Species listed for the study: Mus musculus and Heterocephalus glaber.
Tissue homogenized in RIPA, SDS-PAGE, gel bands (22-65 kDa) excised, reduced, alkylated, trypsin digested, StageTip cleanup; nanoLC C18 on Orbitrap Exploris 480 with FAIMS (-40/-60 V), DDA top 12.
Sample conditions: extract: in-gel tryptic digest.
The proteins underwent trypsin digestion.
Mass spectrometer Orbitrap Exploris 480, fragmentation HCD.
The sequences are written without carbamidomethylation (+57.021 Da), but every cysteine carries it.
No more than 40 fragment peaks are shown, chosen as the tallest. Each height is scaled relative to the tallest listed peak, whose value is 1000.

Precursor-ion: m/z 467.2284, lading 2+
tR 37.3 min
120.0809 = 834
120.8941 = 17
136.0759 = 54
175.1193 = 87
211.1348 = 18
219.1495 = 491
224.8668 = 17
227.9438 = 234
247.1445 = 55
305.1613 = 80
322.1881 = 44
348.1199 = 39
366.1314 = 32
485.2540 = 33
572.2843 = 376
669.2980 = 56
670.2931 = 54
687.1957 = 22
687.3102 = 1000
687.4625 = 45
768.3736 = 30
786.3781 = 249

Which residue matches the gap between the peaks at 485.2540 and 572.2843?
A residue mass of 87.0320, that of serine (S), matches the observed gap of 87.0303.

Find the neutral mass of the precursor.
In daltons, 932.442, from (m/z − 1.00728) × 2.

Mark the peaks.
- 175.1193: y1 +R
- 322.1881: y2 +F
- 485.2540: y3 +Y
- 572.2843: y4 +S
- 687.3102: y5 +D
- 786.3781: y6 +V
- 247.1445: b2 +FV
- 305.1613: y2-NH3
- 669.2980: y5-H2O
- 768.3736: y6-H2O
- 219.1495: a2
- 348.1199: internal DSY-H2O
- 366.1314: internal DSY
- 120.0809: immonium F
- 136.0759: immonium Y

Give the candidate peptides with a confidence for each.
FVDSYFR, 99%

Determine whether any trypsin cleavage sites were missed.
No missed cleavages.

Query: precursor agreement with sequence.
Theoretical m/z 467.2269; mass error +3.2 ppm.